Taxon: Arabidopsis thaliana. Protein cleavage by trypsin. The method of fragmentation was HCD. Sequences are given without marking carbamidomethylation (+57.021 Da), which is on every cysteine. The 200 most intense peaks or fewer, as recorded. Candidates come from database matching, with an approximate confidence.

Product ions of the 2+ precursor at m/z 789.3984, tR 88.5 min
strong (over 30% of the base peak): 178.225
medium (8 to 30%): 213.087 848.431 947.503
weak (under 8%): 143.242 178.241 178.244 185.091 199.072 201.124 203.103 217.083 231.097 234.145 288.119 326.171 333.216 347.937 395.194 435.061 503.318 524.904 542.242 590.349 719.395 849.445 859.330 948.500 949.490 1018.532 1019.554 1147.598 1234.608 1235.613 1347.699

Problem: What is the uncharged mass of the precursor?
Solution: Neutral mass: 1576.782 Da; formula: (m/z − 1.00728) × 2.

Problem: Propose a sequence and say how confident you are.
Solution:
- ETISEAVEESGLVSK (confident, 99%)

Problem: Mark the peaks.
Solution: 213.087 = b_2-18 | 848.431 = y_8 | 947.503 = y_9 | 1018.532 = y_10 | 234.145 = y_2 | 1234.608 = y_12 | 1235.613 = y_12+i | 231.097 = b_2 | 333.216 = y_3 | 719.395 = y_7 | 590.349 = y_6 | 1147.598 = y_11 | 288.119 = int. SEA | 326.171 = b_3-18 | 542.242 = b_5-18 | 1347.699 = y_13 | 948.500 = y_9+i | 203.103 = a_2 | 503.318 = y_5